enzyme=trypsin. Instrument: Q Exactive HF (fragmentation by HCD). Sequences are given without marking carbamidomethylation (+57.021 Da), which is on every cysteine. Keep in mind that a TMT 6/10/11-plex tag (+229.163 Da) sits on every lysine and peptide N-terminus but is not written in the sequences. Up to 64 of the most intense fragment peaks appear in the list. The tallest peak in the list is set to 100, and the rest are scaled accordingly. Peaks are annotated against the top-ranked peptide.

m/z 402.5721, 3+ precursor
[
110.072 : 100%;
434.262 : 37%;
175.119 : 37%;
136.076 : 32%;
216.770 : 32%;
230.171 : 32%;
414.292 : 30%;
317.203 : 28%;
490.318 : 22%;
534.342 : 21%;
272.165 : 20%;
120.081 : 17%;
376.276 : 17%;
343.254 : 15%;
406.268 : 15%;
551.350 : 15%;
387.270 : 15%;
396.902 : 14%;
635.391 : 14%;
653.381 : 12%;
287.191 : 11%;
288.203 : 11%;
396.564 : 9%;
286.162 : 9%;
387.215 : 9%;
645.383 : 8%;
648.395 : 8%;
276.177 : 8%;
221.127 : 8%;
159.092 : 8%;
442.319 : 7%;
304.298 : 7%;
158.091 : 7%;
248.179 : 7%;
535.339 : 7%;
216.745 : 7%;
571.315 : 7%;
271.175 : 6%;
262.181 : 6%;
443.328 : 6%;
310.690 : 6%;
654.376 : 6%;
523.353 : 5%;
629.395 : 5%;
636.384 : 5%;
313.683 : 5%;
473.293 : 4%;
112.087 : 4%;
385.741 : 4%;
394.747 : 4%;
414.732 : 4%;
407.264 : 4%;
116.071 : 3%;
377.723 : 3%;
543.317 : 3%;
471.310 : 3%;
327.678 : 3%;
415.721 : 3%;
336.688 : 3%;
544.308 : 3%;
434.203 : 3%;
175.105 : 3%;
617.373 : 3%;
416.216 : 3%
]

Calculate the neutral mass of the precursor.
1204.694 Da, calculated as (m/z − 1.00728) × 3.

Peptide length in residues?
The peptide has 8 residues.

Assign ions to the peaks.
y1 +R 175.119
y2 +L 288.203
y3 +V 387.270
y4 +F 534.342
y5 +T 635.391
b1 +G 287.191
b2 +F 434.262
b3 +H 571.315
b3 2+ 286.162
b4 2+ +T 336.688
y1-NH3 158.091
y2-NH3 271.175
y5-H2O 617.373
y6-H2O 2+ 377.723
b4-H2O 2+ 327.678
a2 406.268
a3 543.317
precursor-H2O 3+ 396.564
precursor-NH3 3+ 396.902
imm(H) 110.072
imm(R-NH3) 112.087
imm(F) 120.081
cleaved tag 230.171

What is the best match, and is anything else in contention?
GFHTFVLR
Probability: 0.99

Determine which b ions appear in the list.
b1, b2, b3 and b4.